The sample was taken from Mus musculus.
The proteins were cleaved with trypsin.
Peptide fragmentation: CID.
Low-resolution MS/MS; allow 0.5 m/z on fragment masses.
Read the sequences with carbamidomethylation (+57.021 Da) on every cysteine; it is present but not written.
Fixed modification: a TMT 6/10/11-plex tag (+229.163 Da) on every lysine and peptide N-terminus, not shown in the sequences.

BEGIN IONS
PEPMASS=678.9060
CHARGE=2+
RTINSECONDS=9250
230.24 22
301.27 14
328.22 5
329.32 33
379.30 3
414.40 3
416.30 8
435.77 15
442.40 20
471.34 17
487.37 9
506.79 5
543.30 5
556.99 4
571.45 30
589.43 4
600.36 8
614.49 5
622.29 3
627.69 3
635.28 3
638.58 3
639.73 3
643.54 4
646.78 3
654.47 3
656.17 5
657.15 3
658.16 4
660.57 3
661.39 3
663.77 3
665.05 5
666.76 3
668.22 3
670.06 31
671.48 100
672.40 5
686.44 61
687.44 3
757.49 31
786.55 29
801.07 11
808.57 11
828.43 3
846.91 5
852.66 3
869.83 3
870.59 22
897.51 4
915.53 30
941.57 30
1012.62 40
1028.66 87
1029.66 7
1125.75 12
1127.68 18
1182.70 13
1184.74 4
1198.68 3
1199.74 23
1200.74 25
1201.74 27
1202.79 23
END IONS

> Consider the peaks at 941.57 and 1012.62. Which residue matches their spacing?
The gap comes to 71.05. The residue that fits is alanine (A), residue mass 71.04.

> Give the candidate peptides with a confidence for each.
VLEDALAAIGR
Probability correct: 99%
Competing matches: none

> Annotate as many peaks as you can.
[(301.27, "a1+"), (328.22, "y3-NH3+"), (329.32, "b1+"), (414.40, "a2+"), (416.30, "y4+"), (442.40, "b2+"), (487.37, "y5+"), (571.45, "b3+"), (600.36, "y6+"), (654.47, "y7-NH3+"), (670.06, "p-H2O++"), (671.48, "y7+"), (672.40, "y7+ M+1"), (686.44, "b4+"), (687.44, "b4+ M+1"), (757.49, "b5+"), (786.55, "y8+"), (852.66, "b6-H2O+"), (870.59, "b6+"), (897.51, "y9-H2O+"), (915.53, "y9+"), (941.57, "b7+"), (1012.62, "b8+"), (1028.66, "y10+"), (1029.66, "y10+ M+1"), (1125.75, "b9+"), (1182.70, "b10+")]

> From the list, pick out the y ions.
y4, y5, y6, y7, y8, y9 and y10.

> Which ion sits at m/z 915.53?
The peak at m/z 915.53 is the ion y9+, which here means the last 9 residues (EDALAAIGR), charge 1+.

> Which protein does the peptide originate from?
Death domain-containing membrane protein NRADD (Nradd, Q8CJ26), residues 201 to 211.